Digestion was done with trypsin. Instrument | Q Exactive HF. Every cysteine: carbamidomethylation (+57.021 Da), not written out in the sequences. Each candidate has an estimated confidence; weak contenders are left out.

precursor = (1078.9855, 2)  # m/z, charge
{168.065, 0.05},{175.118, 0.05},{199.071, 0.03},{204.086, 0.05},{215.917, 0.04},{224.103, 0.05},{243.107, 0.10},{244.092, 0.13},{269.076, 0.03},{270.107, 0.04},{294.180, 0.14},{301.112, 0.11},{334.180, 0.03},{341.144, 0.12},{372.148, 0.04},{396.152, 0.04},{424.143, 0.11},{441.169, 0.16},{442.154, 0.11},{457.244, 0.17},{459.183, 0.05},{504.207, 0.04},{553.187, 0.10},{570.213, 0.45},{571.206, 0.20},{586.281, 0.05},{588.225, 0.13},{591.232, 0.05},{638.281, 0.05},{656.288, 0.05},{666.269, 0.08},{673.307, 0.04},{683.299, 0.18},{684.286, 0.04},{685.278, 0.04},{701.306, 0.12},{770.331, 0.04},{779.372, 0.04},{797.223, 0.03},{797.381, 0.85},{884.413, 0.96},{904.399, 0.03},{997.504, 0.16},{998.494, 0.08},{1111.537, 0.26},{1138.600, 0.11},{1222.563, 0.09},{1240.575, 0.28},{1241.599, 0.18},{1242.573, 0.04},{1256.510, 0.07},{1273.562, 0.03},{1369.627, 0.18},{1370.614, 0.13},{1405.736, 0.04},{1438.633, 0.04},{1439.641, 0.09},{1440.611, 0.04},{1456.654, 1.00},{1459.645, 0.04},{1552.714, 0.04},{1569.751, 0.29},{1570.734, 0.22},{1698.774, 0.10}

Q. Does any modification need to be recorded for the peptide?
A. No, nothing to report.

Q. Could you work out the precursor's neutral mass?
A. It comes to 2155.956 Da, via (m/z − 1.00728) × 2.

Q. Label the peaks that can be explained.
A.
- 294.180: y2
- 457.244: y3
- 586.281: y4
- 797.381: y6
- 884.413: y7
- 997.504: y8
- 1111.537: y9
- 1240.575: y10
- 1369.627: y11
- 1456.654: y12
- 1569.751: y13
- 1698.774: y14
- 459.183: b5
- 588.225: b6
- 701.306: b7
- 1273.562: b12
- 779.372: y6-H2O
- 1222.563: y10-H2O
- 1438.633: y12-H2O
- 1552.714: y13-NH3
- 199.071: b2-H2O
- 270.107: b3-H2O
- 441.169: b5-H2O
- 442.154: b5-NH3
- 570.213: b6-H2O
- 571.206: b6-NH3
- 683.299: b7-H2O
- 684.286: b7-NH3
- 770.331: b8-H2O
- 1256.510: b12-NH3
- 1439.641: b14-H2O
- 1440.611: b14-NH3
- 243.107: int AGN
- 244.092: int NE
- 301.112: int GNE
- 341.144: int PNE
- 372.148: int AGNE
- 504.207: int PNEY

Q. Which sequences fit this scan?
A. {"ESAGNEISEENISPNEYFK": "confident"}

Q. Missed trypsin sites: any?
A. Count: 0.

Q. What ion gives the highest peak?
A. Ion y12 is the peak at m/z 1456.654: the last 12 residues (SEENISPNEYFK), charge 1+.

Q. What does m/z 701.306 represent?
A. Ion b7 is the peak at m/z 701.306: the first 7 residues (ESAGNEI), charge 1+.